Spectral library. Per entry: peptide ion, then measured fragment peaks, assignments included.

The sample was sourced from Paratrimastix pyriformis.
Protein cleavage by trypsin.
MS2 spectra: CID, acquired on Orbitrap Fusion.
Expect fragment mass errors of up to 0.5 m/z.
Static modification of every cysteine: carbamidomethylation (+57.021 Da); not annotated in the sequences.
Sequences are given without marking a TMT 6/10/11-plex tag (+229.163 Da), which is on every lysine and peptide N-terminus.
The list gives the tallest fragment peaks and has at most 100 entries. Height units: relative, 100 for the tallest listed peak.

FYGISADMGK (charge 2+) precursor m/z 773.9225
(230.2,16)
(244.1,5)
(349.3,14) a1
(376.3,14) y1
(377.3,27) b1
(419.1,7)
(430.4,5)
(433.3,12) y2
(444.4,5)
(490.9,6)
(512.2,9) a2
(540.2,27) b2
(557.3,9)
(564.3,100) y3
(587.4,6)
(597.2,32) b3
(615.7,6)
(644.9,8)
(646.2,7)
(647.2,7)
(667.5,8)
(679.3,19) y4
(682.2,15)
(685.9,5)
(686.5,8)
(687.3,7)
(695.0,8)
(696.4,5)
(699.2,6)
(710.4,46) b4
(711.7,7)
(725.7,6)
(732.2,8)
(741.9,15)
(743.0,7)
(747.5,13)
(748.5,7)
(749.6,5)
(750.4,12) y5
(751.9,22)
(753.0,10)
(756.2,8)
(757.7,7)
(758.8,8)
(762.2,26)
(763.2,7)
(763.9,7)
(764.8,49) precursor-H2O 2+
(765.7,9)
(767.4,5)
(784.9,5)
(796.2,5)
(797.4,13) b5
(799.8,7)
(801.1,9)
(805.4,6)
(810.0,8)
(818.8,10)
(819.6,5)
(828.3,7)
(837.4,46) y6
(838.6,9)
(852.1,5)
(856.6,5)
(860.7,6)
(861.5,7)
(868.4,9) b6
(873.0,10)
(881.7,5)
(885.2,6)
(889.9,5)
(900.5,11)
(901.6,9)
(911.9,7)
(928.5,6)
(931.5,6)
(932.6,6)
(950.6,15) y7
(983.5,97) b7
(984.8,6)
(1007.6,52) y8
(1009.4,6)
(1025.4,5)
(1030.6,15)
(1065.2,7)
(1110.5,5)
(1114.6,13) b8
(1116.5,8)
(1117.6,14)
(1128.5,5)
(1170.6,46) y9
(1171.6,11) b9
(1230.6,5)
(1317.8,17)
(1371.8,6)
(1388.8,44)
(1389.8,35)
(1390.6,9)
(1391.8,13)
(1392.7,14)
Confidence: very strong, 99%

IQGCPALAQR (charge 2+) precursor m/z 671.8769
(230.2,43)
(251.3,1)
(268.1,3)
(269.2,2)
(273.3,2)
(282.1,1)
(286.2,6) y2-NH3
(303.2,3) y2
(314.6,1)
(315.4,23) a1
(322.2,1)
(329.2,1)
(339.3,2)
(340.2,6)
(342.3,3)
(343.3,40) b1
(344.5,5)
(347.8,4)
(357.2,6) y3-NH3
(360.3,2)
(374.3,6) y3
(376.4,2)
(393.2,9)
(428.7,8)
(443.4,6) a2
(453.2,2) b2-H2O
(470.3,4) y4-NH3
(471.3,32) b2
(472.2,2) b2 isotope
(485.2,4)
(487.3,5) y4
(488.6,2)
(489.6,2)
(491.6,2)
(497.2,1)
(500.5,1)
(519.0,2)
(528.3,11) b3
(545.3,2)
(547.2,3)
(548.2,4)
(549.3,2)
(558.4,3) y5
(595.4,2)
(597.3,10)
(625.4,1)
(626.5,4)
(636.9,3)
(638.3,5) y6-NH3
(639.5,3)
(640.4,8)
(642.0,2)
(645.1,2)
(649.0,3)
(649.9,2)
(650.9,8)
(653.6,1)
(654.2,2)
(655.3,37) y6
(656.5,4) y6 isotope
(660.3,19) a4
(661.6,2)
(663.2,43) precursor-H2O 2+
(664.2,2)
(688.3,40) b4
(689.4,2) b4 isotope
(785.5,2)
(794.3,2)
(795.4,4)
(796.4,4)
(813.0,1)
(815.4,11) y7
(828.4,5)
(855.6,2)
(856.5,42) b6
(857.6,4) b6 isotope
(872.5,56) y8
(873.9,3)
(883.9,1)
(941.6,7)
(969.6,46) b7
(971.0,2)
(982.5,6)
(983.6,21) y9-NH3
(1000.0,2)
(1000.7,100) y9
(1012.7,2)
(1040.7,35) b8
(1057.7,3)
(1113.7,19)
(1140.7,2)
(1167.7,5)
(1168.9,30) b9
(1170.7,3)
(1184.7,37)
(1185.7,45)
(1186.7,12)
(1187.7,21)
(1188.7,21)
(1189.9,3)
Confidence: very strong, 99%

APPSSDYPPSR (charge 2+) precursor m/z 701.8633
(230.3,6)
(273.2,6) a1
(301.2,15) b1
(359.4,1)
(396.2,2)
(439.2,2) y4-NH3
(456.2,6) y4
(466.2,1)
(484.2,12)
(503.2,2)
(542.8,1)
(551.7,29) y10 2+
(552.4,2)
(601.2,2) y5-H2O
(602.4,1)
(605.6,1)
(619.3,100) y5
(620.3,7) y5 isotope
(621.4,1)
(647.2,2)
(653.4,1)
(657.3,2)
(662.8,1)
(666.6,1)
(670.1,15)
(683.4,1)
(685.1,2)
(686.7,1)
(687.4,2)
(692.8,7) precursor-H2O 2+
(712.5,1)
(716.2,1)
(766.3,1)
(783.6,2)
(784.3,74) b6
(785.3,4) b6 isotope
(786.1,1)
(908.4,1)
(947.4,9) b7
(1005.5,3) y9
(1084.4,2)
(1102.5,37) y10
(1103.3,5) y10 isotope
(1104.5,2)
(1173.6,2)
(1228.8,2)
(1245.9,2)
(1246.7,1)
(1247.7,5)
(1248.8,3)
Confidence: very strong, 99%

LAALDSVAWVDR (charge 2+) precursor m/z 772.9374
(230.1,12)
(315.3,10) a1
(343.4,23) b1
(345.2,14)
(376.3,58)
(377.3,7)
(414.3,18) b2
(447.4,18)
(458.2,8)
(473.1,7)
(485.3,19) b3
(507.9,11)
(539.3,8)
(540.3,8)
(564.1,17)
(568.3,13)
(575.2,10) y4
(598.4,10) b4
(599.4,8)
(620.6,10)
(638.3,15)
(646.2,12) y5
(651.2,6)
(653.2,9)
(654.4,12)
(656.3,8)
(675.2,14)
(678.3,12)
(679.2,19)
(693.5,8)
(705.9,27)
(713.4,90) b5
(723.0,9)
(724.4,10)
(725.5,9)
(728.7,34)
(733.3,6)
(736.9,7)
(737.8,6)
(739.3,8)
(743.0,10)
(745.5,10) y6
(750.3,8)
(751.2,12)
(752.0,26)
(755.4,22)
(757.2,7)
(757.9,10)
(760.6,8)
(761.4,77)
(762.5,8)
(764.1,54) precursor-H2O 2+
(766.4,11)
(767.5,14)
(789.0,12)
(800.2,8)
(806.0,11)
(814.4,7) y7-H2O
(822.7,7)
(832.4,77) y7
(846.8,7)
(866.7,6)
(867.5,20)
(871.3,9)
(881.4,8)
(885.3,9)
(887.0,8)
(890.3,9)
(891.4,9)
(893.6,7)
(896.0,11)
(899.6,16) b7
(917.7,8)
(927.5,21)
(931.7,6)
(947.5,20) y8
(948.7,11)
(949.5,6)
(950.2,9)
(960.4,8)
(963.1,100)
(964.1,6)
(970.6,32) b8
(978.2,9)
(1013.5,12)
(1014.6,10)
(1042.2,27)
(1060.7,16) y9
(1131.6,23) y10
(1156.5,10)
(1200.7,11)
(1202.7,44) y11
(1255.9,6) b10
(1315.7,11)
(1370.9,36) b11
(1386.8,9)
(1387.9,9)
(1388.7,13)
(1390.0,39)
(1390.9,17)
Confidence: very strong, 99%

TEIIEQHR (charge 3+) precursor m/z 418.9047
(156.7,2)
(158.1,1)
(175.2,10) y1
(176.2,1)
(212.0,11)
(220.8,5)
(230.3,1)
(240.2,2)
(243.2,4)
(248.2,3)
(249.1,1)
(267.6,3)
(273.3,2)
(276.2,19) y4-H2O 2+
(276.9,3)
(285.3,9) y4 2+
(287.3,1)
(294.2,1)
(312.3,15) y2
(313.2,2)
(323.7,3)
(324.4,1)
(331.1,1)
(333.2,3)
(341.8,29) y5 2+
(343.9,5) b4 2+
(362.2,1)
(377.4,1)
(383.9,1)
(386.8,7)
(389.3,2)
(394.8,3)
(396.8,1)
(398.3,12) y6 2+
(400.8,2)
(403.4,14)
(404.7,3)
(406.2,2)
(407.1,3)
(408.4,3) b5 2+
(410.0,4)
(411.6,1)
(412.4,1)
(413.0,18) precursor-H2O 3+
(413.9,2)
(423.2,1)
(440.3,35) y3
(441.2,6) y3 isotope
(459.4,3)
(460.3,34) b2
(461.3,7) b2 isotope
(475.7,2)
(506.0,1)
(509.5,3)
(520.8,1)
(526.8,2)
(534.2,2)
(541.0,6) b7 2+
(545.2,2)
(549.9,7)
(551.2,10)
(552.2,6)
(555.3,2)
(569.2,74) y4
(570.2,17) y4 isotope
(571.2,1)
(572.2,3)
(573.3,100) b3
(574.3,19) b3 isotope
(575.4,2)
(662.4,1)
(665.3,1)
(679.4,2)
(682.3,12) y5
(683.4,3) y5 isotope
(685.1,1)
(686.4,24) b4
(687.4,3) b4 isotope
(815.5,8) b5
(816.5,2) b5 isotope
(943.5,2) b6
Confidence: very strong, 99%

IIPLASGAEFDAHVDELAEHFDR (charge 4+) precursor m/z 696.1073
(277.3,17)
(333.3,6)
(334.0,9)
(343.5,13)
(369.5,26)
(376.3,8)
(404.0,19)
(412.7,6)
(432.5,68)
(433.3,5)
(437.3,11) y3
(441.6,7)
(444.3,10) y7 2+
(456.4,55) b2
(457.4,17) b2 isotope
(476.8,9)
(477.5,6)
(480.3,5)
(481.0,10)
(489.5,5)
(508.8,8)
(544.3,8)
(554.1,7)
(565.8,9)
(567.6,28)
(574.2,11) y4
(594.3,11)
(604.8,12)
(610.8,15) y15 3+
(613.9,6)
(615.6,7)
(616.4,5)
(626.2,5)
(629.9,10)
(634.6,25) y16 3+
(647.4,7)
(653.6,36) y17 3+
(657.3,6)
(666.4,79) b4
(667.5,24) b4 isotope
(676.2,7)
(677.1,8)
(678.2,6)
(678.9,7)
(682.5,97) y18 3+
(683.3,5)
(684.2,31) y11 2+
(685.1,22)
(687.3,26)
(688.3,5)
(703.3,7) y5
(719.9,18) y12 2+
(737.5,50) b5
(738.6,18) b5 isotope
(770.5,6)
(771.8,7)
(774.3,8) y6
(776.1,9)
(777.2,19)
(777.9,35)
(782.9,16)
(824.5,11) b6
(825.7,10)
(842.3,5)
(851.2,100) y14 2+
(852.3,18)
(856.5,6)
(863.6,8) b7-H2O
(870.0,18) b22 3+
(877.9,7)
(881.5,10) b7
(883.4,9) b15 2+
(884.3,9)
(888.1,5)
(906.6,15)
(907.3,5)
(915.3,34) y15 2+
(916.1,55)
(919.4,6)
(920.4,8)
(921.5,6)
(933.1,5)
(948.4,27) b16 2+
(950.8,14) y16 2+
(951.6,41)
(952.7,6)
(979.3,18)
(980.1,64)
(981.3,6)
(1000.5,5)
(1005.1,7)
(1014.4,9)
(1023.4,89) y18 2+
(1031.6,6)
(1049.7,7)
(1058.5,19) y19 2+
(1059.2,20)
(1081.8,8) b9
(1105.0,8) b19 2+
(1131.6,6) y9
Confidence: very strong, 99%